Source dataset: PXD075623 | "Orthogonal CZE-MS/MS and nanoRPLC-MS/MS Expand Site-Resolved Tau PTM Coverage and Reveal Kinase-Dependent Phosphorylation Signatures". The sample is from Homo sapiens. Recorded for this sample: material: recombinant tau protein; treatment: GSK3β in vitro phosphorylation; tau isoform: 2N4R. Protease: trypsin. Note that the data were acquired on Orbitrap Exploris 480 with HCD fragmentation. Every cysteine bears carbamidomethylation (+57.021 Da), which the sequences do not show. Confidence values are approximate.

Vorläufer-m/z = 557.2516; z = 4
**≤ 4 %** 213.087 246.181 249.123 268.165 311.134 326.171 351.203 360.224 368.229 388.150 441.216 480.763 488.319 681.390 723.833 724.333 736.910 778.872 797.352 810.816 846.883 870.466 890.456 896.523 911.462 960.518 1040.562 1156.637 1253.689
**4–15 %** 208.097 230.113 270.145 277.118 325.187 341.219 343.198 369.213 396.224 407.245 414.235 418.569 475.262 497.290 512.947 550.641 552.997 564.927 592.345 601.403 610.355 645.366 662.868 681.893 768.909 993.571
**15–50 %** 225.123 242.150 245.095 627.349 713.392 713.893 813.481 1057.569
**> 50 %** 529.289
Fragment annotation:
m/z 475.262: y(4)
m/z 645.366: y(6)
m/z 270.145: y(7)^3
m/z 723.833: y(13)^2
m/z 797.352: y(14)^2
m/z 846.883: y(15)^2
m/z 564.927: y(15)^3
m/z 388.150: b(3)-NH3
m/z 810.816: b(14)-H2O^2
m/z 230.113: a(2)
m/z 552.997: precursor-NH3^4
m/z 724.333: y(13)^2+i
Peptide candidates:
* QEFEVM[Oxidation]EDHAGT[Formyl]YGLGDRK (35%)
Measured neutral mass: 2224.977 Da